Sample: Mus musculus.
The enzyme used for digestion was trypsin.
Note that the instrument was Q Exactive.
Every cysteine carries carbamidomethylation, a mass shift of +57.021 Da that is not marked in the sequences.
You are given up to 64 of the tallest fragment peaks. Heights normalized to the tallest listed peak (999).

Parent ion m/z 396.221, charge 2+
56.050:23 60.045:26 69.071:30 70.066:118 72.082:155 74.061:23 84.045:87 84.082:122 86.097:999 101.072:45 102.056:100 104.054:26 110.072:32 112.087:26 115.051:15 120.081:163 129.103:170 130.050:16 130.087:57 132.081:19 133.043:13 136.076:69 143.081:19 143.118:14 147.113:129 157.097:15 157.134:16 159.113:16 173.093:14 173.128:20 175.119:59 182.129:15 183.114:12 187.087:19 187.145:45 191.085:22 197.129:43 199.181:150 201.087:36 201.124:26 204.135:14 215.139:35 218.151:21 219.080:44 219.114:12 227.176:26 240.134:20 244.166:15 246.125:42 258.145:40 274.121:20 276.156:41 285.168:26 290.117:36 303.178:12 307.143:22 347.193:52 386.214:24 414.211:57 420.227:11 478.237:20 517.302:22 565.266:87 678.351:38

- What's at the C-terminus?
  K = lysine.

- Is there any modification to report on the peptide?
  Modifications to report: none.

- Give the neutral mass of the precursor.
  Mass (neutral) 790.427 Da, computed as (m/z − 1.00728) × 2.

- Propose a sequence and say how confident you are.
  ILSMAEK
Assignment confidence: high

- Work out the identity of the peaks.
  147.113 -> y1, 276.156 -> y2, 347.193 -> y3, 478.237 -> y4, 565.266 -> y5, 678.351 -> y6, 227.176 -> b2, 129.103 -> y1-H2O, 130.087 -> y1-NH3, 258.145 -> y2-H2O, 199.181 -> a2, 173.093 -> int(AE-CO), 173.128 -> int(LS-CO), 183.114 -> int(LS-H2O), 191.085 -> int(SM-CO), 201.087 -> int(AE), 201.124 -> int(LS), 219.080 -> int(SM), 290.117 -> int(SMA), 60.045 -> imm(S), 84.045 -> imm(E-H2O), 84.082 -> imm(K-NH3), 86.097 -> imm(L/I), 102.056 -> imm(E), 104.054 -> imm(M)

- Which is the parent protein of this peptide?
  Transport and Golgi organization protein 1 homolog (Mia3, Q8BI84), residues 967 to 973.

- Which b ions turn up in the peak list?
  b2.

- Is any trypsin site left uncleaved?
  Count: 0.